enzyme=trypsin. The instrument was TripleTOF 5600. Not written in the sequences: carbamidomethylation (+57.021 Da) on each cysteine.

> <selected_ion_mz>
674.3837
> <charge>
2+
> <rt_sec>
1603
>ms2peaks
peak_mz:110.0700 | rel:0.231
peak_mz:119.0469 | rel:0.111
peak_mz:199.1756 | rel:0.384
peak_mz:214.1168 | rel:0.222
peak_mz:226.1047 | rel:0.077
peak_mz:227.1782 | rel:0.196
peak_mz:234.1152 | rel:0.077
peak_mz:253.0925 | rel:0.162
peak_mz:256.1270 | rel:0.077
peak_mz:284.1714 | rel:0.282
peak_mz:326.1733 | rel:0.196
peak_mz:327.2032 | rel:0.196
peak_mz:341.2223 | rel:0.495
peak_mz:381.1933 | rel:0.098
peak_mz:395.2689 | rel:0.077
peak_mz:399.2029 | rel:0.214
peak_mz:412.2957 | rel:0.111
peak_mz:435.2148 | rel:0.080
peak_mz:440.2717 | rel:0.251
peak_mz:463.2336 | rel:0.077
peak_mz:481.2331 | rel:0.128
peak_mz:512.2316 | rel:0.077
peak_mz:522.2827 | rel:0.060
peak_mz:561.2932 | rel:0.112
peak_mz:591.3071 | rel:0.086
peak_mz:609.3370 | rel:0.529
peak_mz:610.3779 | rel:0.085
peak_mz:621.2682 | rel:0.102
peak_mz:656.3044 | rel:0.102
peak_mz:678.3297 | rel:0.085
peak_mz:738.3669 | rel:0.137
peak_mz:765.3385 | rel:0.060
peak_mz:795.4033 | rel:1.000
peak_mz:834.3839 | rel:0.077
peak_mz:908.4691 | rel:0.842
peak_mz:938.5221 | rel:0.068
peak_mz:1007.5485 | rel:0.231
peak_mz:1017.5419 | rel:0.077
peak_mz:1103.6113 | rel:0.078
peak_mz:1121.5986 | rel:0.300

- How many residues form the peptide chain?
  Its length is 12 residues.

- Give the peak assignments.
  m/z 795.4033: y7+
m/z 908.4691: y8+
m/z 609.3370: y5+
m/z 341.2223: b3+
m/z 1121.5986: y10+
m/z 284.1714: y2+
m/z 110.0700: H immonium
m/z 1007.5485: y9+
m/z 399.2029: y3+
m/z 227.1782: b2+
m/z 326.1733: PID internal
m/z 327.2032: INV internal
m/z 253.0925: DH internal
m/z 738.3669: y6+
m/z 561.2932: y10++
m/z 381.1933: y3-H2O+
m/z 463.2336: PIDH internal

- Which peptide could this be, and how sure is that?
  IINVIGEPIDHK, almost certain, 99%

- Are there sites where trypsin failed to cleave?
  No site was missed.